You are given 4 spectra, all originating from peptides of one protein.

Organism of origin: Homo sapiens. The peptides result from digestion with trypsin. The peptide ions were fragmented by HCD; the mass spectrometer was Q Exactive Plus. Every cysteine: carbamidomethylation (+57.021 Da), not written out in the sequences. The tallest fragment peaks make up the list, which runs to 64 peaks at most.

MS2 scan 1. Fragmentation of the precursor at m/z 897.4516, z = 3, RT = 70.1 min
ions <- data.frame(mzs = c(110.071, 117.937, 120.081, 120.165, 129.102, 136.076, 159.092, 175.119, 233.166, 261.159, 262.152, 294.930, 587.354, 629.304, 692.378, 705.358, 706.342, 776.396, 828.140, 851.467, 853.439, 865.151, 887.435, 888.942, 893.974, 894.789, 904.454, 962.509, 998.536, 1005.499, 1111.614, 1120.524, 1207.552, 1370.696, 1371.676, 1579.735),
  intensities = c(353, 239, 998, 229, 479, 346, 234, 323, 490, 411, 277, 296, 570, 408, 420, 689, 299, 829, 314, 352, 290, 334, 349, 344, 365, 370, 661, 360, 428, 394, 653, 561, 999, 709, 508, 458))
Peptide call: IPENLGLNFISGDISDTQASNELSR
Conf.: firm
Peak annotations:
| m/z | ion |
|---|---|
| 120.081 | imm(F) |
| 175.119 | y1 |
| 233.166 | internal FI-CO |
| 261.159 | internal FI |
| 262.152 | y2 |
| 705.358 | y6 |
| 776.396 | y7 |
| 851.467 | b8 |
| 887.435 | y8-NH3 |
| 904.454 | y8 |
| 998.536 | b9 |
| 1005.499 | y9 |
| 1111.614 | b10 |
| 1120.524 | y10 |
| 1207.552 | y11 |
| 1370.696 | b13 |
| 1579.735 | y15 |

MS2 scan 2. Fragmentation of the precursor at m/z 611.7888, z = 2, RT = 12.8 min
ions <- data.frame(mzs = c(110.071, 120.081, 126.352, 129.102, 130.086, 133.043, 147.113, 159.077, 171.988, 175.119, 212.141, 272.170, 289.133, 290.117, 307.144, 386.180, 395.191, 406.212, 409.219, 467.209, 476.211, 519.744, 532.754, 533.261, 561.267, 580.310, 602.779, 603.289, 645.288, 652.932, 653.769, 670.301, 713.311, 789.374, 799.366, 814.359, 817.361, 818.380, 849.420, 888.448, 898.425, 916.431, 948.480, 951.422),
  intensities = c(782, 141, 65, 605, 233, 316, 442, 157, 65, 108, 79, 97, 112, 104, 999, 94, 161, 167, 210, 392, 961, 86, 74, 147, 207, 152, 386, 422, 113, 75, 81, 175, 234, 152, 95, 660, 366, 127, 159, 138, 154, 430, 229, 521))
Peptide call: TGIHTCFVCK
Conf.: firm
Peak annotations:
| m/z | ion |
|---|---|
| 110.071 | imm(H) |
| 120.081 | imm(F) |
| 129.102 | y1-H2O |
| 130.086 | y1-NH3 |
| 133.043 | imm(C(cam)) |
| 147.113 | y1 |
| 159.077 | b2 |
| 289.133 | y2-H2O |
| 290.117 | y2-NH3 |
| 307.144 | y2 |
| 406.212 | y3 |
| 409.219 | b4 |
| 467.209 | y7-H2O++ |
| 476.211 | y7++ |
| 532.754 | y8++ |
| 561.267 | y9++ |
| 602.779 | p-H2O++ |
| 670.301 | b6 |
| 713.311 | y5 |
| 789.374 | a7 |
| 814.359 | y6 |
| 817.361 | b7 |
| 898.425 | b8-H2O |
| 916.431 | b8 |
| 951.422 | y7 |

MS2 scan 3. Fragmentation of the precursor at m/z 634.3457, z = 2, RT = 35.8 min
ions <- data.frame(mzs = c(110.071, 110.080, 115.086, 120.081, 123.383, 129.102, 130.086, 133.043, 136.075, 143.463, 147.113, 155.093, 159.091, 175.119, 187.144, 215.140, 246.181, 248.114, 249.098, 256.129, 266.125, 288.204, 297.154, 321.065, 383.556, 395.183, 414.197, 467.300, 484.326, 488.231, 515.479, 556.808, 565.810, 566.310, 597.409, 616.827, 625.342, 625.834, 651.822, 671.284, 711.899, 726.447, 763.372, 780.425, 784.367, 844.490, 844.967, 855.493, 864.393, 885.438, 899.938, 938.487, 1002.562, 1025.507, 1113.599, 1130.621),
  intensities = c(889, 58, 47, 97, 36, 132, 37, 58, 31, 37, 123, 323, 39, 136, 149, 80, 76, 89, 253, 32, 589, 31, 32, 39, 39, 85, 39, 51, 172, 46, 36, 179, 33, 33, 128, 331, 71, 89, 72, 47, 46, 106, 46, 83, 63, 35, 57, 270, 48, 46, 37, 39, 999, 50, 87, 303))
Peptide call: HQFEELPVLR
Conf.: firm
Peak annotations:
| m/z | ion |
|---|---|
| 110.071 | imm(H) |
| 120.081 | imm(F) |
| 175.119 | y1 |
| 248.114 | b2-H2O |
| 249.098 | b2-NH3 |
| 266.125 | b2 |
| 288.204 | y2 |
| 395.183 | b3-H2O |
| 467.300 | y4-NH3 |
| 484.326 | y4 |
| 556.808 | y9-H2O++ |
| 565.810 | y9++ |
| 566.310 | y9++ 13C |
| 597.409 | y5 |
| 625.342 | p-H2O++ |
| 625.834 | p-NH3++ |
| 671.284 | b5 |
| 726.447 | y6 |
| 784.367 | b6 |
| 855.493 | y7 |
| 864.393 | b7-NH3 |
| 1002.562 | y8 |
| 1113.599 | y9-NH3 |
| 1130.621 | y9 |

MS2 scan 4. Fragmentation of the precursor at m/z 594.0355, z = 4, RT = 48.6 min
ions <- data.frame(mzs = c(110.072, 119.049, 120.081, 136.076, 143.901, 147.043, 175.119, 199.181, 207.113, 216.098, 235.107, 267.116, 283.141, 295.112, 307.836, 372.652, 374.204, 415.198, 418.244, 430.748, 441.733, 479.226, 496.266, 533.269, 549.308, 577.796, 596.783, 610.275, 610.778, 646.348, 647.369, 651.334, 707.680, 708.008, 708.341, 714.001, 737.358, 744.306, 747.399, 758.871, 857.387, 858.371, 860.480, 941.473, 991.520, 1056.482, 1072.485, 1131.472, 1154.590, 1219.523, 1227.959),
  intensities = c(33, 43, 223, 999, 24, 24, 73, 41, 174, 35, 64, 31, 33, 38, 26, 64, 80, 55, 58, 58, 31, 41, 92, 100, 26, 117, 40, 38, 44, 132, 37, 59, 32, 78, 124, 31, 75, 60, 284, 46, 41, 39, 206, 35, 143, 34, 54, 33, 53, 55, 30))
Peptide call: YAQEHDITNFYMLTLDKDR
Conf.: firm
Peak annotations:
| m/z | ion |
|---|---|
| 110.072 | imm(H) |
| 120.081 | imm(F) |
| 136.076 | imm(Y) |
| 175.119 | y1 |
| 207.113 | a2 |
| 216.098 | internal TN |
| 235.107 | b2 |
| 267.116 | internal YM-CO |
| 295.112 | internal YM |
| 372.652 | b6++ |
| 374.204 | y6++ |
| 418.244 | y3 |
| 430.748 | y7++ |
| 496.266 | y8++ |
| 533.269 | y4 |
| 577.796 | y9++ |
| 610.275 | b10++ |
| 610.778 | b10++ 13C |
| 646.348 | y5 |
| 651.334 | y10++ |
| 708.341 | y11++ |
| 737.358 | y18+++ |
| 744.306 | b6 |
| 747.399 | y6 |
| 758.871 | y12++ |
| 857.387 | b7 |
| 860.480 | y7 |
| 941.473 | y15++ |
| 991.520 | y8 |
| 1072.485 | b9 |
| 1154.590 | y9 |
| 1219.523 | b10 |

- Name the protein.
  Histone-lysine N-methyltransferase, H3 lysine-36 specific (NSD1, Q96L73).